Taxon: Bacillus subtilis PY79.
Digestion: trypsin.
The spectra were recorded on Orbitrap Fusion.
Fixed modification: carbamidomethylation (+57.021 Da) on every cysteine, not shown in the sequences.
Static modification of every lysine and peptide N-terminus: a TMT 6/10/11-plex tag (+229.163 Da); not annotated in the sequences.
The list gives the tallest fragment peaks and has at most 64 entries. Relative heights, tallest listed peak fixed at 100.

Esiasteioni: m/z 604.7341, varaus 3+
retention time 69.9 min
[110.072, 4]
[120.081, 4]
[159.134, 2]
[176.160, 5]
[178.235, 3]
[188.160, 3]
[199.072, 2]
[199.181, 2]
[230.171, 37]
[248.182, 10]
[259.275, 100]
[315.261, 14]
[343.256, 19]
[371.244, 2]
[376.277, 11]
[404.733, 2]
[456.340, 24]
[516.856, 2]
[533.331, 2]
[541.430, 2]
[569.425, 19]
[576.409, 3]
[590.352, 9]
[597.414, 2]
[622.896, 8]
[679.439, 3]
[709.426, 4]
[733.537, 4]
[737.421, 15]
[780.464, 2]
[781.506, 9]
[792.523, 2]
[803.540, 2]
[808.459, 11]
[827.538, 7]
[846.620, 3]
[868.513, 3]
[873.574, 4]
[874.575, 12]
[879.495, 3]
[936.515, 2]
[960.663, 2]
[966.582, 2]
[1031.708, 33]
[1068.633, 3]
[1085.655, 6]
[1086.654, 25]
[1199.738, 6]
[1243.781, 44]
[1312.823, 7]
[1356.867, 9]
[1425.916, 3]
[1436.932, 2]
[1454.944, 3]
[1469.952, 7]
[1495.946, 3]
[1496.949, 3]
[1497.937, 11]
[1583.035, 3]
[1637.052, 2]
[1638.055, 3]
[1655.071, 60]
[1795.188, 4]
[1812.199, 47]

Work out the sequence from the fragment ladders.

For the precursor at m/z 604.7341 in charge state 3+, the neutral mass is 1811.180 Da.

y ladder as read from the C-terminus, with water plus a proton (19.018) as the base:
y1 376.277: +357.259 = K(+229.16)
y2 733.537: +357.260 = K(+229.16)
y3 846.620: +113.083 = L/I
y4 960.663: +114.043 = N
y5 1031.708: +71.045 = A
y7 1243.781: +212.073 = perhaps D + P (order unknown)
y8 1356.867: +113.086 = L/I
y9 1469.952: +113.085 = L/I
The whole peptide (MH+) lies 342.24 above the last y ion, matching L/I with the terminal +229.16

b series, read from the N-terminus, beginning at a proton (1.007):
b1 343.256: +342.249 = L/I with the terminal +229.16
b2 456.340: +113.084 = L/I
b3 569.425: +113.085 = L/I
b5 781.506: +212.081 = perhaps D + P (order unknown)
b7 966.582: +185.076 = perhaps A + N, or G + Q (order unknown)
b9 1436.932: +470.350 = perhaps K(+229.16) + L/I (order unknown)
The last b ion falls 357.25 short of MH+ minus water, which corresponds to K(+229.16)

From these steps alone: LLL<gap 212.081>ANLKK. L is written for L/I.

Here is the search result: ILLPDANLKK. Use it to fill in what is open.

212.081 Da is PD, whose residues add up to 212.080.
The whole peptide comes to 1811.185 Da, against 1811.180 measured.

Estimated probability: 99%
Assignments: 230.171 = whole tag, 315.261 = a1, 343.256 = b1, 376.277 = y1, 456.340 = b2, 541.430 = a3, 569.425 = b3, 733.537 = y2, 781.506 = b5, 846.620 = y3, 868.513 = int(PDANLK), 960.663 = y4, 966.582 = b7, 1031.708 = y5, 1243.781 = y7, 1356.867 = y8, 1436.932 = b9, 1469.952 = y9, 1812.199 = precursor